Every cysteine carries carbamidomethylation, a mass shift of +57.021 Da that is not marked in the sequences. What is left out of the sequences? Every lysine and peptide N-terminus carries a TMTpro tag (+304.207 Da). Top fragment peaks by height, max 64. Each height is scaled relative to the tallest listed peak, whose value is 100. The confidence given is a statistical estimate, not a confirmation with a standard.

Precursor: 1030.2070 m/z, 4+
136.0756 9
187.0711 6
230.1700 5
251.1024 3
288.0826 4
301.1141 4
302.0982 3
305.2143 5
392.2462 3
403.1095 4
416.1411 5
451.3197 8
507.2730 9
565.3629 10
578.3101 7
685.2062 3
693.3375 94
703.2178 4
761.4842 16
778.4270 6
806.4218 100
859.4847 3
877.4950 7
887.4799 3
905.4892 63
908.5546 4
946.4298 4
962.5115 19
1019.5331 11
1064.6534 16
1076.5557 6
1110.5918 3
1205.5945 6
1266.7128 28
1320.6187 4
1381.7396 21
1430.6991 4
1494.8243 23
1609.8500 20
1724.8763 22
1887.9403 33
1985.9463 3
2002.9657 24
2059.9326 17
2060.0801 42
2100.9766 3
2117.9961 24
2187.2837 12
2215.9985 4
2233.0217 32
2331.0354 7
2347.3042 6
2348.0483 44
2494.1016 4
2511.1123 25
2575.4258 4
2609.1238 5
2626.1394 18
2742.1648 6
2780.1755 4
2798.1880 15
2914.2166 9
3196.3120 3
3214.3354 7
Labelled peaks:
451.32 → y1 +K
565.36 → y2 +N
761.48 → y4 +PV
908.55 → y5 +F
1064.65 → y6 +R
1266.71 → y8 +SD
1381.74 → y9 +D
1494.82 → y10 +I
1609.85 → y11 +D
1724.88 → y12 +D
1887.94 → y13 +Y
2002.97 → y14 +D
2118.00 → y15 +D
2233.02 → y16 +D
2348.05 → y17 +D
2511.11 → y18 +Y
2626.14 → y19 +D
2798.19 → y21 +GD
392.25 → b1 +S
507.27 → b2 +D
578.31 → b3 +A
693.34 → b4 +D
806.42 → b5 +L
905.49 → b6 +V
962.51 → b7 +G
1019.53 → b8 +G
1076.56 → b9 +G
1205.59 → b10 +E
1320.62 → b11 +D
1985.95 → y14-17
2100.98 → y15-17
2216.00 → y16-17
2331.04 → y17-17
2494.10 → y18-17
2609.12 → y19-17
2780.18 → y21-18
3196.31 → y26-17
887.48 → b6-18
778.43 → a5
877.50 → a6
187.07 → int DA
288.08 → int DGD
301.11 → int GGGE
302.10 → int DAD
403.11 → int DGDD
136.08 → immonium Y
305.21 → cleaved tag
Sequence: SDADLVGGGEDGDDYDDDDYDDIDSDRFPVNK
Assignment confidence: 99%
Calculated monoisotopic mass: 4116.7965 Da | Bond coverage: 28 of 31

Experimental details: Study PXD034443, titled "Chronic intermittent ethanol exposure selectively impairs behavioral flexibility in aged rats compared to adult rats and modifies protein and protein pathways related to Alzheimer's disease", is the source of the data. Sample species: Rattus norvegicus. Sample details: material: hippocampus; time: aged (70 weeks old at start); tmt mix: ethanol gavage and water gavage rats; fraction: 24. Digestion of the proteins employed trypsin. What were the spectra measured on? Q Exactive HF.